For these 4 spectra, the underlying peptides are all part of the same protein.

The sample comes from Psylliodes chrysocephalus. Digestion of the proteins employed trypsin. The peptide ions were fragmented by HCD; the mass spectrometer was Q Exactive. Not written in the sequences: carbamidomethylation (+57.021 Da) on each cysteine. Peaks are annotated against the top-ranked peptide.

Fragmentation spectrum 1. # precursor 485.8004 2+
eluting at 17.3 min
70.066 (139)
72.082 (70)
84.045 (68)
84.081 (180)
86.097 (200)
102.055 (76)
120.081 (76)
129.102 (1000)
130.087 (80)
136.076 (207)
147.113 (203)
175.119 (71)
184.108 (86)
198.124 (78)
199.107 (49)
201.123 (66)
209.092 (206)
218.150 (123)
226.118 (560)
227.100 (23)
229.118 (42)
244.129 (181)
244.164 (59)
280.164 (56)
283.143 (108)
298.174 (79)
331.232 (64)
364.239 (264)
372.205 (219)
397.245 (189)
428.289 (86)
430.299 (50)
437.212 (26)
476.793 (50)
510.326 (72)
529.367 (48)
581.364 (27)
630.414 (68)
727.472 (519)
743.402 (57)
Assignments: 147.11 (y1); 218.15 (y2); 331.23 (y3); 430.30 (y4); 529.37 (y5); 630.41 (y6); 727.47 (y7); 364.24 (y7^2+); 428.29 (y8^2+); 244.13 (b2); 129.10 (y1-H2O); 130.09 (y1-NH3); 201.12 (y2-NH3); 226.12 (b2-H2O); 227.10 (b2-NH3); 476.79 (prec-H2O^2+); 199.11 (internal-PT); 280.16 (internal-PTV-H2O); 298.17 (internal-PTV); 397.25 (internal-PTVV); 510.33 (internal-PTVVI); 581.36 (internal-PTVVIA); 70.07 (immonium P); 72.08 (immonium V); 84.08 (immonium K-NH3); 86.10 (immonium L/I)
Possible peptides:
1) DKPTVVIAK: secure

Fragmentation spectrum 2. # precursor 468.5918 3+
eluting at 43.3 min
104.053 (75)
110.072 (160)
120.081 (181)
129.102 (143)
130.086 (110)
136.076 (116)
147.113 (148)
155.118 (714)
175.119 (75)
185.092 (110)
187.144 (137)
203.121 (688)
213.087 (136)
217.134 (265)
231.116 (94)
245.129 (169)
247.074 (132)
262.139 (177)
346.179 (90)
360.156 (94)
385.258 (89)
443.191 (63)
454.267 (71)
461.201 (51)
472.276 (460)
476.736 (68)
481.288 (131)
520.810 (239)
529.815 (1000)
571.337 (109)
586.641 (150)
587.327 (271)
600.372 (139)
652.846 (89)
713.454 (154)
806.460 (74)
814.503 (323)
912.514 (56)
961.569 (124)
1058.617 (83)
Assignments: 147.11 (y1); 262.14 (y2); 472.28 (y4); 600.37 (y5); 713.45 (y6); 814.50 (y7); 961.57 (y8); 481.29 (y8^2+); 1058.62 (y9); 529.82 (y9^2+); 587.33 (y10^2+); 652.85 (y11^2+); 231.12 (b2); 443.19 (b4); 129.10 (y1-H2O); 130.09 (y1-NH3); 454.27 (y4-H2O); 520.81 (y9-H2O^2+); 203.12 (a2); 185.09 (internal-DP-CO); 213.09 (internal-DP); 217.13 (internal-PF-CO); 245.13 (internal-PF); 247.07 (internal-MD); 360.16 (internal-DPF); 461.20 (internal-DPFT); 104.05 (immonium M); 120.08 (immonium F)
Possible peptides:
1) VMDPFTIKPIDK: secure

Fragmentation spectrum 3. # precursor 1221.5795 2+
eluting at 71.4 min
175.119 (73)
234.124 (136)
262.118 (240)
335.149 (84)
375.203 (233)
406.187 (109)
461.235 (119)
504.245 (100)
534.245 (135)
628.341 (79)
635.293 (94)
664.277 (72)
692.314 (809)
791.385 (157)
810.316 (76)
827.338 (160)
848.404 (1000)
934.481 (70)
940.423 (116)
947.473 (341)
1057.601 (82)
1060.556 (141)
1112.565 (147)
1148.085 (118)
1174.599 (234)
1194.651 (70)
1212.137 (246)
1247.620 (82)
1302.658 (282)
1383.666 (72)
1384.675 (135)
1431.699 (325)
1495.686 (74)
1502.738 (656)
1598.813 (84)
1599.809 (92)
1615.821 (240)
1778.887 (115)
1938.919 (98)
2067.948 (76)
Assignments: 175.12 (y1); 335.15 (y2); 406.19 (y3); 534.25 (y5); 635.29 (y6); 692.31 (y7); 791.39 (y8); 848.40 (y9); 947.47 (y10); 1060.56 (y11); 1174.60 (y12); 1302.66 (y13); 1431.70 (y14); 1502.74 (y15); 1615.82 (y16); 1778.89 (y17); 1938.92 (y18); 2067.95 (y19); 262.12 (b2); 375.20 (b3); 504.25 (b4); 664.28 (b5); 827.34 (b6); 940.42 (b7); 1495.69 (b12); 810.32 (b6-NH3); 234.12 (a2)
Possible peptides:
1) NFIECYIAEQNLVGVGTGAACR: secure

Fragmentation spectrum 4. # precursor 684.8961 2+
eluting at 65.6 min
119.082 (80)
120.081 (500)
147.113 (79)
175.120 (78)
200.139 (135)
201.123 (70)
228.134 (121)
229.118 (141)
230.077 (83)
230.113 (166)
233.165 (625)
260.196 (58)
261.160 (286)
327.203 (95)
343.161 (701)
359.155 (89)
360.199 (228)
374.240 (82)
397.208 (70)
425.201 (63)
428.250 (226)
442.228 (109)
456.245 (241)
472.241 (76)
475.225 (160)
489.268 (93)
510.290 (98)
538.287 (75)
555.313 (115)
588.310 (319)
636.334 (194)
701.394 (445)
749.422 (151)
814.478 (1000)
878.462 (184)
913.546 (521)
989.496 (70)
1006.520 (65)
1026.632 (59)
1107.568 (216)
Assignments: 175.12 (y1); 360.20 (y3); 475.23 (y4); 588.31 (y5); 701.39 (y6); 814.48 (y7); 913.55 (y8); 1026.63 (y9); 229.12 (b2); 343.16 (b3); 456.25 (b4); 555.31 (b5); 538.29 (b5-NH3); 201.12 (a2); 428.25 (a4); 200.14 (internal-NL-CO); 228.13 (internal-NL); 230.08 (internal-DN); 327.20 (internal-NLV); 442.23 (internal-DNLV)
Possible peptides:
1) LDNLVLIIDANR: secure
Likely co-fragmented peptide: FLTQEIFDNLK [z=2] - 147.11 (y1); 260.20 (y2); 261.16 (b2); 374.24 (y3); 489.27 (y4); 636.33 (y5); 749.42 (y6); 878.46 (y7); 1006.52 (y8); 1107.57 (y9)

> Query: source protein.
transketolase (PSYICH_LOCUS14143, A0A9P0DD90).

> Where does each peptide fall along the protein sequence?
LDNLVLIIDANR (171-182), DKPTVVIAK (232-240), NFIECYIAEQNLVGVGTGAACR (357-378), VMDPFTIKPIDK (530-541).

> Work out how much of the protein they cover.
The sequence coverage is 55 of 621 residues, equal to 9%.